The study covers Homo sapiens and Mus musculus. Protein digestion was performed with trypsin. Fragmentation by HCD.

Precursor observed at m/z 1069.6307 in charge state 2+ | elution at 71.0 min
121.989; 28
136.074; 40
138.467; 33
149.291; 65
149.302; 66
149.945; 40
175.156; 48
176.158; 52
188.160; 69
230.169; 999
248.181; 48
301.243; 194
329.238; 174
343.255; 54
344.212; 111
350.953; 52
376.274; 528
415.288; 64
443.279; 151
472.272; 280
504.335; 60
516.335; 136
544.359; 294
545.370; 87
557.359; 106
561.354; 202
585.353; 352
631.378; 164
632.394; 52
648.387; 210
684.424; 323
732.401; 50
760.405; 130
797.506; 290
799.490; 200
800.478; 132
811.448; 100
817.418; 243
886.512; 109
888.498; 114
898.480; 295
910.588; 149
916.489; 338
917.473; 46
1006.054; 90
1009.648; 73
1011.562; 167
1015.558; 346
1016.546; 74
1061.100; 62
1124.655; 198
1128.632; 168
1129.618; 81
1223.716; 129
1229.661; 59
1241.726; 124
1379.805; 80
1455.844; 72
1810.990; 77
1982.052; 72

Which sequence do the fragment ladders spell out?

Precursor record: m/z 1069.6307 | charge 2+ | neutral mass 2137.247 Da.

y ladder, read from the C-terminal end, beginning with water plus a proton (19.018):
y1 376.274: +357.256 = K(+229.16)
y3 544.359: +168.085 = possibly A + P (order not shown)
y? 799.490: +255.131 = a stretch of undetermined residues
y? 886.512: +87.022 = S
y? 1015.558: +129.046 = E
y? 1129.618: +114.060 = N
What is left from the last y ion to MH+: 1008.64 = a stretch of undetermined residues

Take a proton (1.007) as the start and read the b series from the N-terminus:
b1 344.212: +343.205 = N with the terminal +229.16
b2 472.272: +128.060 = Q
b3 585.353: +113.081 = L/I
b4 684.424: +99.071 = V
b5 797.506: +113.082 = L/I
b6 910.588: +113.082 = L/I
b7 1009.648: +99.060 = V

Putting the steps together: (+229.16)-NQLVLLVNES<gap 255.131><gap 168.085>K(+229.16). This is not a full sequence. L = Leu or Ile.

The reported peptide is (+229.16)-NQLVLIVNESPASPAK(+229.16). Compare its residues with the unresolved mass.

255.131: PAS, 255.122 by calculation
168.085: PA, 168.090 by calculation
Its calculated mass is 2137.251 Da, and the precursor gives 2137.247.

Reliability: near certain, 99%
Assignments:
230.17 → tag ion
376.27 → y_1
585.35 → b_3
1015.56 → y_8
684.42 → b_4
544.36 → y_3
797.51 → b_5
472.27 → b_2
799.49 → y_6
910.59 → b_6
344.21 → b_1
886.51 → y_7
557.36 → a_3
1129.62 → y_9
1009.65 → b_7
1061.10 → p-NH3++
Further peaks fit a co-eluting peptide: (+229.16)-VNTSEGVVLLSYSGQK(+229.16) (2+, m/z 1070.11): b_2 443.28, y_2 504.34, y_3 561.35, y_4 648.39, b_5 760.41, y_5 811.45, b_6 817.42, y_6 898.48, b_7 916.49, y_7 1011.56, y_8 1124.66, y_9 1223.72, b_10 1241.73, y_11 1379.81